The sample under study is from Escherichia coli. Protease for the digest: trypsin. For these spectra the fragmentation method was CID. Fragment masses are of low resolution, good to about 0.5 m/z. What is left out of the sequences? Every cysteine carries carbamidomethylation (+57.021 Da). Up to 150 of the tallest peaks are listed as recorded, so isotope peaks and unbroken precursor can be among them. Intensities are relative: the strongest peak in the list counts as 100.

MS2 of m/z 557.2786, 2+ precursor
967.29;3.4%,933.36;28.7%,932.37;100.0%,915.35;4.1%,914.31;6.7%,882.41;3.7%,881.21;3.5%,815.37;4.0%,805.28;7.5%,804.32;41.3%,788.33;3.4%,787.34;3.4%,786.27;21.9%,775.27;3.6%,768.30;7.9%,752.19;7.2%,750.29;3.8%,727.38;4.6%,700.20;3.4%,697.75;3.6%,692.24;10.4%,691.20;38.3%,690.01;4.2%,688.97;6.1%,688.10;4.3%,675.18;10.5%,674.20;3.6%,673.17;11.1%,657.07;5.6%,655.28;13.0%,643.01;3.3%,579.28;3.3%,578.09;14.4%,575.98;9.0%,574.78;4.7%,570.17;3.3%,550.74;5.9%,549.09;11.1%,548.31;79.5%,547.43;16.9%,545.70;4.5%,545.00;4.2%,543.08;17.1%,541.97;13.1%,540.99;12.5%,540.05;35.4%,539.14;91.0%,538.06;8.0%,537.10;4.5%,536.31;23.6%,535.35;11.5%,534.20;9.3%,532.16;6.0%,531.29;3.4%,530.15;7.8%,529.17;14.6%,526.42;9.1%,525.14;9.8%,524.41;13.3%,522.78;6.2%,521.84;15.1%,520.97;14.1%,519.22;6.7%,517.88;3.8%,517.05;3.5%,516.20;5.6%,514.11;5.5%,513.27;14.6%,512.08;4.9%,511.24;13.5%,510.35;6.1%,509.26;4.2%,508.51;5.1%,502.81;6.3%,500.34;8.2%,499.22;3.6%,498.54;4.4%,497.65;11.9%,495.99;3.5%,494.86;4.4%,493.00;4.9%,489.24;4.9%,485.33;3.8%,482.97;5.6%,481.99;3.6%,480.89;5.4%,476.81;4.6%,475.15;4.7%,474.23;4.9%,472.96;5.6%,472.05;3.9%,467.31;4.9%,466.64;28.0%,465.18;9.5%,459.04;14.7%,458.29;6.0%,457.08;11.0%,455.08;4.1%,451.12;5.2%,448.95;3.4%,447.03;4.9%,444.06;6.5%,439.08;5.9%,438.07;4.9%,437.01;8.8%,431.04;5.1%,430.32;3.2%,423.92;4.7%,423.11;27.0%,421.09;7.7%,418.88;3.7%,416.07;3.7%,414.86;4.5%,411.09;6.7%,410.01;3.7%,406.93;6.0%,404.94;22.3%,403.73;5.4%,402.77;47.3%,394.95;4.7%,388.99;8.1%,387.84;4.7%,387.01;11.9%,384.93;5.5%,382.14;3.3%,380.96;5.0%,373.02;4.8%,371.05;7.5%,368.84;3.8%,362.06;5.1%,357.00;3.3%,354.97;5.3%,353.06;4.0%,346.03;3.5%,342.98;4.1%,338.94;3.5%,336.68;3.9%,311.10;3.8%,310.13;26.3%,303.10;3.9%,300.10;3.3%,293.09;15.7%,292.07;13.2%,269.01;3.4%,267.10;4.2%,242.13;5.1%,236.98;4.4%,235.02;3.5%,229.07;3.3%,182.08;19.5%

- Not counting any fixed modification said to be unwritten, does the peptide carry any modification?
  Yes, it has oxidation on M1.

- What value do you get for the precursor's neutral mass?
  In daltons, 1112.543, from (m/z − 1.00728) × 2.

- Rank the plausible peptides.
  1) M(ox)TISELLQY - 99%

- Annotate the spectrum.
  m/z 182.08: y(1)
m/z 292.07: y(2)-H2O
m/z 293.09: y(2)-NH3
m/z 310.13: y(2)
m/z 362.06: b(3)
m/z 423.11: y(3)
m/z 423.92: y(3) isotope
m/z 536.31: y(4)
m/z 548.31: parent-H2O++
m/z 578.09: b(5)
m/z 579.28: b(5) isotope
m/z 673.17: b(6)-H2O
m/z 674.20: b(6)-H2O isotope
m/z 691.20: b(6)
m/z 692.24: b(6) isotope
m/z 786.27: b(7)-H2O
m/z 787.34: b(7)-H2O isotope
m/z 804.32: b(7)
m/z 805.28: b(7) isotope
m/z 932.37: b(8)
m/z 933.36: b(8) isotope

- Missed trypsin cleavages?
  Missed sites: 0.